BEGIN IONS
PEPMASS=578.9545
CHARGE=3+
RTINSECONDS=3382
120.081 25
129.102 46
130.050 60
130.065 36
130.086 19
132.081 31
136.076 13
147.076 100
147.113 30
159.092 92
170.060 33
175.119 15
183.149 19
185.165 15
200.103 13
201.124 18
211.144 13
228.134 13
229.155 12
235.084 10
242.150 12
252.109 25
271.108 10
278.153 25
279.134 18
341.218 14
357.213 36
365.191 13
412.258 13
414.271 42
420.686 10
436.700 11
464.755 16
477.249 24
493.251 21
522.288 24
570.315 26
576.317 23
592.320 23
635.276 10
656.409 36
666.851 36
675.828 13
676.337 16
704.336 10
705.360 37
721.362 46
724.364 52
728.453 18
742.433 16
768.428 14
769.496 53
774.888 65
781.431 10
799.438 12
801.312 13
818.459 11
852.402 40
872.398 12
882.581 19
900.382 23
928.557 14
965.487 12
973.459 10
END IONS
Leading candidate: WTDSGRDVIEVAQMK
Probability correct: 99%
Modified residues: none
Molecular formula: C74H119N21O25S
Calculated mass: 1733.8407 Da
Precursor error: +0.6 ppm
Backbone bonds with an ion: 8 of 14
Protein match: Prolow-density lipoprotein receptor-related protein 1 (LRP1, Q07954)
Precursor neutral mass: 1733.842 Da
Residues the ladder does not order: S4-I9, A12-Q13
Fragment annotation: y1 (147.11); y2 (278.15); y4 (477.25); y5 (576.32); y6 (705.36); y12++ (666.85); y13++ (724.36); y14++ (774.89); y1-H2O (129.10); y1-NH3 (130.09); b7-NH3 (801.31); b8-NH3 (900.38); imm. W (159.09)

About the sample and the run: The sample was sourced from Homo sapiens. Conditions of this sample: material: lung tissue; clinical group: lung adenocarcinoma tumor; method: nanoLC-MS/MS, Q Exactive Plus, data-dependent, label-free. Fragment ions were generated by HCD.